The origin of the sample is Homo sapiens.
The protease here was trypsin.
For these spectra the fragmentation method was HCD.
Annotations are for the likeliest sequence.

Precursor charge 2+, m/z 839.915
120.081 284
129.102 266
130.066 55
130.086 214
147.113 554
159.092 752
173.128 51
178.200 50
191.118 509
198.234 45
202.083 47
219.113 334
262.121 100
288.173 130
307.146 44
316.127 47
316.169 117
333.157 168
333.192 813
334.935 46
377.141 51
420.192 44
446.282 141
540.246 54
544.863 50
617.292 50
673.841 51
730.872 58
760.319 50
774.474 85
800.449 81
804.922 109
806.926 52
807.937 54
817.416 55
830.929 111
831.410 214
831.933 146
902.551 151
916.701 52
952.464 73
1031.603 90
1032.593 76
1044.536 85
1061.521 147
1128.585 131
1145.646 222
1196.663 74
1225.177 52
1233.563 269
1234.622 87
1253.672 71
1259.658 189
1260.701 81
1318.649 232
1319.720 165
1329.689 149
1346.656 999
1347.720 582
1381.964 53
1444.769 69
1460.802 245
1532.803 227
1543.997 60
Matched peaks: y1 +K 147.11 | y2 +W 333.19 | y3 +L 446.28 | y6 +RTA 774.47 | y10 1259.66 | y11++ +S 673.84 | y12++ +N 730.87 | b2 +AF 219.11 | b3 +N 333.16 | b4 +S 420.19 | b11 1233.56 | b11++ 617.29 | b12 +L 1346.66 | y1-H2O 129.10 | y1-NH3 130.09 | y2-NH3 316.17 | y9-NH3 1128.59 | y11-NH3 1329.69 | b3-NH3 316.13 | a2 191.12 | precursor-H2O++ 830.93 | precursor-NH3++ 831.41 | int NS 202.08 | int FN 262.12 | F immonium 120.08 | W immonium 159.09
Candidate: AFNSNNEQRTALWK [confident, 99%]
Mods: none; Theoretical neutral mass: 1677.8223 Da; Cleavages seen: 7 of 13; From protein: Brefeldin A-inhibited guanine nucleotide-exchange protein 1 (ARFGEF1, Q9Y6D6)